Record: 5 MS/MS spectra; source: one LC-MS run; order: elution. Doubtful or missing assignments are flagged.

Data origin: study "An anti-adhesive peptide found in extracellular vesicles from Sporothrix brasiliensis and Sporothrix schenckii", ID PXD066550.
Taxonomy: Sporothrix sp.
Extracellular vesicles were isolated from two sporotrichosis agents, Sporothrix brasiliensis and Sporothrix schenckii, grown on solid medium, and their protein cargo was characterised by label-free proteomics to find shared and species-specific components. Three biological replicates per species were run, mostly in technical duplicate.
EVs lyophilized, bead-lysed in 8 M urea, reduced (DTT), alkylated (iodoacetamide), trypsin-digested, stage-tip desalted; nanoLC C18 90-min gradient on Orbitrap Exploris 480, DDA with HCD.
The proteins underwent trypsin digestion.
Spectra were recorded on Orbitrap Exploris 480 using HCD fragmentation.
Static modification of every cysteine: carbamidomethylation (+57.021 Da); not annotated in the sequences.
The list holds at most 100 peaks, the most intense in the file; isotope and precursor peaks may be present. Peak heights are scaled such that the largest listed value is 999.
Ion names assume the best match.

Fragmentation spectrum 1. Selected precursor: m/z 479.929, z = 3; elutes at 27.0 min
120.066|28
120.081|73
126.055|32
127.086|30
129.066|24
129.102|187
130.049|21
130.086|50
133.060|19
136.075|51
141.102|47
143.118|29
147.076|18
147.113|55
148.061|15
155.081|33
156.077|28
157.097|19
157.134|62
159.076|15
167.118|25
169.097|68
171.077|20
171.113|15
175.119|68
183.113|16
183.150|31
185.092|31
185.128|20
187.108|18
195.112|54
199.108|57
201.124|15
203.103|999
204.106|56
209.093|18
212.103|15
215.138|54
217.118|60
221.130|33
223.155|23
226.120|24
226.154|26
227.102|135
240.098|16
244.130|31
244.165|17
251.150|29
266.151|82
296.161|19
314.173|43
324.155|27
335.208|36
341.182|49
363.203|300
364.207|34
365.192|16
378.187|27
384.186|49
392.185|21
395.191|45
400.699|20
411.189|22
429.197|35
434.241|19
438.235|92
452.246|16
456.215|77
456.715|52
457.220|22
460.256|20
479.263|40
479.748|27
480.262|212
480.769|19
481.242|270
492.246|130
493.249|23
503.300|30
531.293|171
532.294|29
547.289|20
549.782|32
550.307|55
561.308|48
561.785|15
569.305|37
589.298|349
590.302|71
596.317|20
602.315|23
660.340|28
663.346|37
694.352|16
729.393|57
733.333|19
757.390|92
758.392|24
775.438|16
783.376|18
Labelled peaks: -
Putative peptide: unassigned

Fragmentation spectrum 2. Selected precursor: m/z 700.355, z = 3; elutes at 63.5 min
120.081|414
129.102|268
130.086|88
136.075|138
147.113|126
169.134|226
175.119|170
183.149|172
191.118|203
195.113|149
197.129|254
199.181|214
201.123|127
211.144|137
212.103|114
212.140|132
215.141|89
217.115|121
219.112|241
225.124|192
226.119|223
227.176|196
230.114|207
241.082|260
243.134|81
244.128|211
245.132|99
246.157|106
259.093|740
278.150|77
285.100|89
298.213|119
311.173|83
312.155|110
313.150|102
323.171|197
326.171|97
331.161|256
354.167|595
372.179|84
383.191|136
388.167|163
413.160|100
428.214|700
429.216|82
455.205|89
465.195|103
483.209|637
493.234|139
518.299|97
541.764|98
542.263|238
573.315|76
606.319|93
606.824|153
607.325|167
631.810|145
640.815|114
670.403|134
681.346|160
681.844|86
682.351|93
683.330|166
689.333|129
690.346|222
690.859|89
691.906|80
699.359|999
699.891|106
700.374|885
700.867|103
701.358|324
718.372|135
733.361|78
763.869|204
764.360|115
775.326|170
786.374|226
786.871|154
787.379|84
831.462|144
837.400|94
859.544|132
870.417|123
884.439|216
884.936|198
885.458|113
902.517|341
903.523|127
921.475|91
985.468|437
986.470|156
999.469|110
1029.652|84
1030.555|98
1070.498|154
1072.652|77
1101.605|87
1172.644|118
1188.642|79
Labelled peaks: -
Putative peptide: unassigned

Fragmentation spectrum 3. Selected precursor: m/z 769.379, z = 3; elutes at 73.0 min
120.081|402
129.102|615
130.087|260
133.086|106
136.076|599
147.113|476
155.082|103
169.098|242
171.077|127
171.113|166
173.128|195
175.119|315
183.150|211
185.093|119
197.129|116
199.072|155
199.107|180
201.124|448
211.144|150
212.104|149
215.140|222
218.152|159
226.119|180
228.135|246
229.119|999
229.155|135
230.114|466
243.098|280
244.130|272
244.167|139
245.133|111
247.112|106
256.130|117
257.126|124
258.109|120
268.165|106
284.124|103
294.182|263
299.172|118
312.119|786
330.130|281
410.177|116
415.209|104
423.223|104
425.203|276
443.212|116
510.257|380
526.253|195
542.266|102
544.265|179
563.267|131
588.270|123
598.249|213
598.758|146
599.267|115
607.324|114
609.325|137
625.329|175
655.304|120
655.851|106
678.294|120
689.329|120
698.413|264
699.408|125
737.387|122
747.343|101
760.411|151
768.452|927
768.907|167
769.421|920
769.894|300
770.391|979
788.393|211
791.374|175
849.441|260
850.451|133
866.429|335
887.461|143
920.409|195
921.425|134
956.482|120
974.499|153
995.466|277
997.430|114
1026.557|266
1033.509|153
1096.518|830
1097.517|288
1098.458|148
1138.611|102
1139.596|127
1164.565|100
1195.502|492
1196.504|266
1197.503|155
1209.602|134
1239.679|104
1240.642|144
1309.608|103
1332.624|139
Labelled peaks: 147.113 y1 +K, 563.267 y4 +QQC, 678.294 y5 +D, 791.374 y6 +L, 920.409 y7 +E, 1033.509 y8 +L, 1332.624 y11 +PAM, 625.329 b6, 788.393 b7 +Y, 887.461 b8 +V, 974.499 b9 +S, 129.102 y1-H2O, 130.087 y1-NH3, 607.324 b6-H2O, 956.482 b9-H2O, 136.076 imm(Y)
Putative peptide: HVVTTSYVSPAMLELDQQCK
Estimated probability: 99%
Matched intensity: 16%
Backbone bonds with an ion: 10 of 19

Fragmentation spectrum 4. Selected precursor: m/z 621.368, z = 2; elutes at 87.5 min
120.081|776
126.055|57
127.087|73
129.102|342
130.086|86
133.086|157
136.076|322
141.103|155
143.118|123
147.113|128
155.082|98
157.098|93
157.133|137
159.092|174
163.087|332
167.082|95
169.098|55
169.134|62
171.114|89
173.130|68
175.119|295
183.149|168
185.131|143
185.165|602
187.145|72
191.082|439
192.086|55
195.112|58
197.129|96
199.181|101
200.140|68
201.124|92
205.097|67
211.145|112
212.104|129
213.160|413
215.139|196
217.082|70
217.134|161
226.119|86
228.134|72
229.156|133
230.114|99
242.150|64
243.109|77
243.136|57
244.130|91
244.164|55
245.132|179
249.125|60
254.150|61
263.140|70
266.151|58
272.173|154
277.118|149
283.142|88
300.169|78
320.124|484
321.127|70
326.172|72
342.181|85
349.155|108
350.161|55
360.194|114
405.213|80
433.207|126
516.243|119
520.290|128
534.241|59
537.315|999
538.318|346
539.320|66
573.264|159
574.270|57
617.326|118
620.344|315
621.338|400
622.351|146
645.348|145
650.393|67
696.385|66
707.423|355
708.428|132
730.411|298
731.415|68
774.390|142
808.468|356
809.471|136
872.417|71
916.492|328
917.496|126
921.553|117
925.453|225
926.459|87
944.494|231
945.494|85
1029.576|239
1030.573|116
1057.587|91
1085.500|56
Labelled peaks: 147.113 y1 +K, 617.326 y5, 730.411 y6 +L, 916.492 y7 +W, 1029.576 y8 +I, 213.160 b2 +VI, 129.102 y1-H2O, 130.086 y1-NH3, 185.165 a2, 159.092 imm(W), 731.415 y6 13C, 917.496 y7 13C, 1030.573 y8 13C
Putative peptide: VIIWLNNLEK
Estimated probability: 80%
Next best: something unlisted, 20%

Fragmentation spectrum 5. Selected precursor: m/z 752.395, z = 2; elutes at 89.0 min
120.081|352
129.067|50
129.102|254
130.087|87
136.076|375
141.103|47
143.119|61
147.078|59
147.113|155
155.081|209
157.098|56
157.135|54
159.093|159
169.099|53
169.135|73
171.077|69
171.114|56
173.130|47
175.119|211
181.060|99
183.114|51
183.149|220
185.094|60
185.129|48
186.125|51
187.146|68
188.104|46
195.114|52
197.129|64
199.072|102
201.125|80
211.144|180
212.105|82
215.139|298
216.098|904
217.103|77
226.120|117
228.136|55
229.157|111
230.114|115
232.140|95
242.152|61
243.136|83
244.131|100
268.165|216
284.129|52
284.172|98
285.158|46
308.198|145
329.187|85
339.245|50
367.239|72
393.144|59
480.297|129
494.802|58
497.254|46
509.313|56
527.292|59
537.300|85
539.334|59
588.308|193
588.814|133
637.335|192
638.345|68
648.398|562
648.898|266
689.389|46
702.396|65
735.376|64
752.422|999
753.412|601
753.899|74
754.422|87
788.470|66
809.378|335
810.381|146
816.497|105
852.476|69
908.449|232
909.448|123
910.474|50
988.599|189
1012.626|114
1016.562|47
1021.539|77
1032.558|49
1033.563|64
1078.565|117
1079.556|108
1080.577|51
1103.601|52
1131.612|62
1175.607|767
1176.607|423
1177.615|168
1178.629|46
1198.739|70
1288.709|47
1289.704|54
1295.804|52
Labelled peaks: 175.119 y1 +R, 232.140 y2 +G, 637.335 y5 +YLE, 809.378 y7 +GD, 908.449 y8 +V, 1021.539 y9 +L, 1078.565 y10 +G, 1175.607 y11 +P, 588.308 y11++, 1288.709 y12 +L, 216.098 b2 +SQ, 329.187 b3 +L, 199.072 b2-NH3, 188.104 a2, 268.165 int LPG, 136.076 imm(Y), 217.103 b2 13C, 588.814 y11++ 13C, 810.381 y7 13C, 909.448 y8 13C, 1176.607 y11 13C, 1177.615 y11 13C2, 1289.704 y12 13C
Putative peptide: SQLPGLVGDYLEGR
Estimated probability: 99%
Matched intensity: 37%
Backbone bonds with an ion: 9 of 13